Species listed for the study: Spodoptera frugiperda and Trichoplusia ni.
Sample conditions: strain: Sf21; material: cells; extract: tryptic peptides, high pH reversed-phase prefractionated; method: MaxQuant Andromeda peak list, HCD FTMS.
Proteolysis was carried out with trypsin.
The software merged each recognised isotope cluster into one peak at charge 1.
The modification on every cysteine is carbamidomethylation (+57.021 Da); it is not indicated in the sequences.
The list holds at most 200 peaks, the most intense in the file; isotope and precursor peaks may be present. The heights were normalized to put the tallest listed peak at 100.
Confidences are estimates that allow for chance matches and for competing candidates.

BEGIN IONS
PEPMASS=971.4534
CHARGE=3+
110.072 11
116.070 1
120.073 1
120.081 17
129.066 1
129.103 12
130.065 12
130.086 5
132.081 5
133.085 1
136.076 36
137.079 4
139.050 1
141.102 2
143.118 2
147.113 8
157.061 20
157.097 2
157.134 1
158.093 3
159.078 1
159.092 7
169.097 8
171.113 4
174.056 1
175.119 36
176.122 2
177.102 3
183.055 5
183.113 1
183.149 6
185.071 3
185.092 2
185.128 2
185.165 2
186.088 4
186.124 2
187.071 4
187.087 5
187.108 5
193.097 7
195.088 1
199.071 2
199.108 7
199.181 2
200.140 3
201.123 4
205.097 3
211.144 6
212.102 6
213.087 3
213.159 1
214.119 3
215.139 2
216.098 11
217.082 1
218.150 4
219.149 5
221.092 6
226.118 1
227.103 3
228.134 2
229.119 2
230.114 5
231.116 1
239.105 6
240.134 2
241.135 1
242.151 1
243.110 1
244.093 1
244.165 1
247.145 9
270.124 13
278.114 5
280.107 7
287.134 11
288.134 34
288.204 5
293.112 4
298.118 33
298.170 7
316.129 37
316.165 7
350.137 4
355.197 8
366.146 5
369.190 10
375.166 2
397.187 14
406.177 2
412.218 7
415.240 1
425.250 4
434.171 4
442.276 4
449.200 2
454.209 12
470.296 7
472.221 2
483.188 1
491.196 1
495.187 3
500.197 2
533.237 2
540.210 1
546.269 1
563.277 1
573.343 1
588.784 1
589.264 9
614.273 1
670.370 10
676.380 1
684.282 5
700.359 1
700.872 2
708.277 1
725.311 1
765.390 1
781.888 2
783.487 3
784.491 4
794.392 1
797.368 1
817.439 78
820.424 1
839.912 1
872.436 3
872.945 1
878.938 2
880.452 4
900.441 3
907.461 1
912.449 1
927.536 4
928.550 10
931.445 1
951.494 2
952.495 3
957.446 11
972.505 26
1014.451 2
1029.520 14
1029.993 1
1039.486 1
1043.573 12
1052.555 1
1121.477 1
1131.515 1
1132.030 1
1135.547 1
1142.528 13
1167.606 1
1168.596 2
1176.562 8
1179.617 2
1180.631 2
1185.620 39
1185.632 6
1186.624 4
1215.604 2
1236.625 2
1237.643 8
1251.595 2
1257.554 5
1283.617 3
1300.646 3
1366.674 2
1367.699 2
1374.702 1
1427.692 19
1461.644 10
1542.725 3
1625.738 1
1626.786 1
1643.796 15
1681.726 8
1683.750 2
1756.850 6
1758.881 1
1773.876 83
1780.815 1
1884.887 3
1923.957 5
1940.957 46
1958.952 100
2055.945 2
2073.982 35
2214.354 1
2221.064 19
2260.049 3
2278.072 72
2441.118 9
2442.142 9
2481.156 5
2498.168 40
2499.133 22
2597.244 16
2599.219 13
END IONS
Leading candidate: EWVGYGFN(deam)GQPNYVDRPDFPMPAVR, almost certain
Chemical formula: C134H186N34O38S
Backbone bonds with an ion: 17 of 24
Species: Spodoptera frugiperda
Neutral mass: 2911.338 Da
Order not fixed by the main ion series: E1-W2, G9-Q10, P11-N12, P17-D18, P20-M21, P22-V24
Fragment ions:
m/z 120.081: Imm-F
m/z 129.103: VG-CO internal
m/z 136.076: Imm-Y
m/z 137.079: Imm-Y 13C
m/z 141.102: PA-CO internal
m/z 143.118: AV-CO internal
m/z 157.097: VG internal
m/z 158.093: y(1)-NH3
m/z 159.092: Imm-W
m/z 169.097: PA internal
m/z 171.113: AV internal
m/z 175.119: y(1)
m/z 176.122: y(1) 13C
m/z 177.102: GF-CO internal
m/z 185.092: PD-CO internal
m/z 186.088: GQ internal
m/z 193.097: GY-CO internal
m/z 205.097: GF internal
m/z 212.102: PN internal
m/z 213.087: PD internal
m/z 221.092: GY internal
m/z 226.118: QP internal
m/z 278.114: NY internal
m/z 288.134: a(2)
m/z 298.118: b(2)-H2O
m/z 316.129: b(2)
m/z 369.190: DRP internal
m/z 375.166: PNY internal
m/z 397.187: b(3)-H2O
m/z 425.250: y(4)-NH3
m/z 442.276: y(4)
m/z 454.209: b(4)-H2O
m/z 472.221: b(4)
m/z 483.188: YGFN(deam) internal
m/z 491.196: DFPM internal
m/z 589.264: PNYVD internal
m/z 670.370: y(6)
m/z 700.359: y(12)^2
m/z 781.888: y(13)^2
m/z 817.439: y(7)
m/z 1029.520: y(9)
m/z 1121.477: b(10)-H2O
m/z 1167.606: y(10)-H2O
m/z 1168.596: y(10)-NH3
m/z 1185.620: y(10)
m/z 1186.624: y(10) 13C
m/z 1283.617: y(11)-NH3
m/z 1300.646: y(11)
m/z 1756.850: y(15)-NH3
m/z 1773.876: y(15)
m/z 1940.957: y(17)-H2O
m/z 1958.952: y(17)
m/z 2073.982: y(18)
m/z 2221.064: y(19)
m/z 2260.049: y(20)-H2O
m/z 2278.072: y(20)
m/z 2441.118: y(21)
m/z 2498.168: y(22)
m/z 2597.244: y(23)